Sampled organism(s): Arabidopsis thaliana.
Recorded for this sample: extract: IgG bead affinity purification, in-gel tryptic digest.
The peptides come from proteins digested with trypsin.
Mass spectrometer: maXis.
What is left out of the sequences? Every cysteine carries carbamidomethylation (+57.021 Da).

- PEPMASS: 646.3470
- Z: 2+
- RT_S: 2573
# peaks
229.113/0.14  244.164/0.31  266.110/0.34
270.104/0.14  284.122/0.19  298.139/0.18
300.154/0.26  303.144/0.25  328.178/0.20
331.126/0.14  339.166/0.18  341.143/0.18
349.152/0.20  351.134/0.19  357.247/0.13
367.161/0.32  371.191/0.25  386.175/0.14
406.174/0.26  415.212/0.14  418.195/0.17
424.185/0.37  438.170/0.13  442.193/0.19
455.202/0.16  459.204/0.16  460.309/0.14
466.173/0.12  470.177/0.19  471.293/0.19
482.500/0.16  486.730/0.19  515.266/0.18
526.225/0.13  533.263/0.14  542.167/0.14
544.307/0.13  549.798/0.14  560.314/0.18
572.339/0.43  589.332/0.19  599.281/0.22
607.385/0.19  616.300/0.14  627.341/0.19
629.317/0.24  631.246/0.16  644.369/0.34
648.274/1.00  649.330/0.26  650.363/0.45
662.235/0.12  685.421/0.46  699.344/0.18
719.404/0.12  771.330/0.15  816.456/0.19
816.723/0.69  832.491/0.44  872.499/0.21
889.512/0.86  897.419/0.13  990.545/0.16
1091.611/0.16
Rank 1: EATTGFLTNLPK (confident, 99%)
Molecular formula: C58H94N14O19
Theoretical neutral mass: 1290.6820 Da
Mass error: -1.9 ppm
Bonds covered: 9 of 11
What each peak is: {"y2": 244.16, "y3": 357.25, "y4": 471.29, "y5": 572.34, "y6": 685.42, "y7": 832.49, "y8": 889.51, "y9": 990.55, "y10": 1091.61, "y8-NH3": 872.50, "b3-H2O": 284.12, "b5-H2O": 442.19}